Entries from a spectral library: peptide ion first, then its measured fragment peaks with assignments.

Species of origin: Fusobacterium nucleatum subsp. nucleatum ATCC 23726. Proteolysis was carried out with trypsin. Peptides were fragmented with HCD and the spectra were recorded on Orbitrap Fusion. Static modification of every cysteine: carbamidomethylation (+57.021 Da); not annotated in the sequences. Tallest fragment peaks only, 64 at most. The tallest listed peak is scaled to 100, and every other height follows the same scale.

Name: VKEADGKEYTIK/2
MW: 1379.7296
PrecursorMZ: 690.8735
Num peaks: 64
129.081 5
129.102 100 y1-H2O
129.124 5
130.086 9 y1-NH3
147.113 19 y1
171.112 6
173.422 9
173.461 18
199.106 5
201.123 5
216.134 4
227.050 4
228.171 16 b2
229.121 4
234.145 13
240.133 7
260.197 6 y2
262.085 6
286.141 11
344.147 23
345.154 5
347.230 7
357.210 13 b3
361.247 4 y3
429.242 5
462.256 4
501.242 4
507.263 6
524.313 9 y4
544.280 5
552.760 4 b10-NH3^2+
561.282 11 b10^2+
568.792 5
577.287 11 y10^2+
599.252 4
630.287 4
631.354 15
632.339 7 y11-H2O^2+
632.824 4 y11-NH3^2+
635.336 5 y5-H2O
641.341 18 y11^2+
641.845 20 y11^2+ isotope
653.342 5 y5
682.355 5 precursor-NH3^2+
746.380 11
747.355 4
765.351 5
815.405 13
838.466 16 y7
894.390 4
906.415 5
916.426 4
953.485 10 y8
954.508 10
989.447 5
1007.460 11
1013.498 25
1014.489 8
1024.527 24 y9
1104.526 8 b10-NH3
1135.566 8 y10-H2O
1136.530 6 y10-NH3
1153.581 36 y10
1155.558 6
ID confidence: 0.99

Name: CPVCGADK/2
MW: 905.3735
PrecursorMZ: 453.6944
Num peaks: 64
116.016 8
120.081 11
129.102 94 y1-H2O
130.086 49 y1-NH3
133.043 70 a1
136.076 9
139.086 12
143.118 11
144.011 11
147.113 68 y1
157.133 71
165.102 18
167.082 9
169.133 36 int. PV-CO
171.112 8
173.454 26
176.072 8
185.129 11
193.097 22
197.129 14 int. PV
213.070 36
218.057 8
218.151 13
226.119 18
230.099 17 a2
240.083 8 b2-H2O
241.065 28
258.090 9 b2
258.146 8
262.141 35 y2
278.186 23
289.098 25 int. CGA
312.141 12
319.199 10
330.170 9
333.179 15 y3
340.138 10
341.148 8
357.161 55 b3
363.188 7
373.680 40 y7^2+
390.200 47 y4
404.126 33 int. CGAD
405.141 12
435.241 9
444.694 16 precursor-H2O^2+
445.189 10
447.255 9
450.218 18
459.246 9
485.218 8 int. PVCGA
532.223 9 y5-H2O
533.205 9 y5-NH3
550.232 100 y5
558.307 7
563.308 19
576.307 15
600.250 14 int. PVCGAD
649.300 56 y6
659.333 43
676.388 13
677.391 19
723.342 28
746.354 39 y7
ID confidence: 0.99

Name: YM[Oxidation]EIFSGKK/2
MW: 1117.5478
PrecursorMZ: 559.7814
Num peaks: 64
110.071 7
120.081 27 F immonium
129.102 83 y1-H2O
130.086 14 y1-NH3
136.076 100 Y immonium
141.066 7
147.112 26 y1
173.446 28
175.118 9
185.163 6
186.088 7
186.125 13
197.128 11
199.181 14
201.126 7 y4-H2O^2+
207.114 12
215.138 13
219.112 9
223.107 13
227.106 8
230.082 54
235.109 10
247.109 15 b2-CH4SO
249.160 24
277.155 13
289.162 11
311.106 14 b2
419.261 13 y4
440.147 7 b3
448.214 8
458.725 8
461.248 10
466.231 6
517.261 7
519.271 6
527.787 8
528.266 6
566.325 24 y5
590.296 16
591.307 7
595.282 8
604.345 8
616.369 16
619.317 8
655.341 9
665.318 7
670.334 7
673.350 7
679.412 18 y6
701.350 14
719.344 11
736.363 7
737.343 20
744.476 7
785.344 7
790.431 6 y7-H2O
808.449 43 y7
844.423 7
864.417 7
881.378 7
891.478 11
916.449 6
955.484 13 y8
988.441 7
ID confidence: 0.99

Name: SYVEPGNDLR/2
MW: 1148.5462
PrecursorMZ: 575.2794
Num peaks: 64
129.102 8
130.066 2
136.076 8 Y immonium
159.092 6
170.061 3
173.443 13
175.119 9 y1
178.087 3
201.124 7 int. VE-CO
209.092 3
223.108 81 a2
229.119 10 int. VE
235.146 4 int. YV-CO
238.121 1
251.104 59 b2
263.140 2 int. YV
272.136 2
288.205 36 y2
302.113 2
305.136 5
310.623 5
322.157 10
327.172 1 y6-H2O^2+
332.161 2 b3-H2O
333.123 2
336.179 15 y6^2+
350.167 17
351.175 3
362.145 3
367.124 2
384.154 8 int. PGND
390.148 2
400.193 3
403.235 2 y3
407.174 4
424.190 3
479.214 2 b4
493.198 1
495.171 2
501.697 2
517.293 2
522.234 1
522.718 1
557.270 2 y5-NH3
561.199 4
578.217 2
579.212 6
611.307 2
621.226 11
637.310 2
638.270 4
654.326 7 y6-NH3
655.320 2
671.351 100 y6
688.341 4
782.387 9 y7-H2O
783.381 5
800.393 23 y7
807.390 2
808.398 3
851.408 3
872.399 2
899.464 23 y8
955.486 3
ID confidence: 0.99